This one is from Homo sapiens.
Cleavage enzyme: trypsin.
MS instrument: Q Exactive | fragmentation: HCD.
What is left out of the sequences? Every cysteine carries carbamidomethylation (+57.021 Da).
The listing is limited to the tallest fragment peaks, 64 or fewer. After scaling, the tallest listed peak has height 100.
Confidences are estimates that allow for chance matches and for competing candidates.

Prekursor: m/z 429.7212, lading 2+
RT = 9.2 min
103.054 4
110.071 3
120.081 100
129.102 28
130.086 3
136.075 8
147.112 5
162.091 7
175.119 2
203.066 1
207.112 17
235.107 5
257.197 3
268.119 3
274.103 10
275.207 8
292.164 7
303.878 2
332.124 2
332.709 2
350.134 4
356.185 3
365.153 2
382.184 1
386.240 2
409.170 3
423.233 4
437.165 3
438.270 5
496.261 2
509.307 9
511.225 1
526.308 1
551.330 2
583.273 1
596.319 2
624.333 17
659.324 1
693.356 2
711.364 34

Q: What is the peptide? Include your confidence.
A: FSDAYKK (99%)

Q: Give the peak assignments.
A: 120.081 = imm. F; 711.364 = y6; 129.102 = y1-H2O; 207.112 = a2; 624.333 = y5; 274.103 = int(SDA); 509.307 = y4; 275.207 = y2; 136.075 = imm. Y; 292.164 = int(YK); 147.112 = y1; 235.107 = b2; 438.270 = y3; 350.134 = b3; 130.086 = y1-NH3; 437.165 = int(SDAY); 356.185 = y6²⁺; 257.197 = y2-H2O; 693.356 = y6-H2O; 332.124 = b3-H2O; 203.066 = int(SD)

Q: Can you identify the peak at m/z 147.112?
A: The peak at m/z 147.112 is the ion y1, which here means the last residue (K), charge 1+.

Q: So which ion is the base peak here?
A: What appears at m/z 120.081 is imm. F, namely the immonium ion of phenylalanine.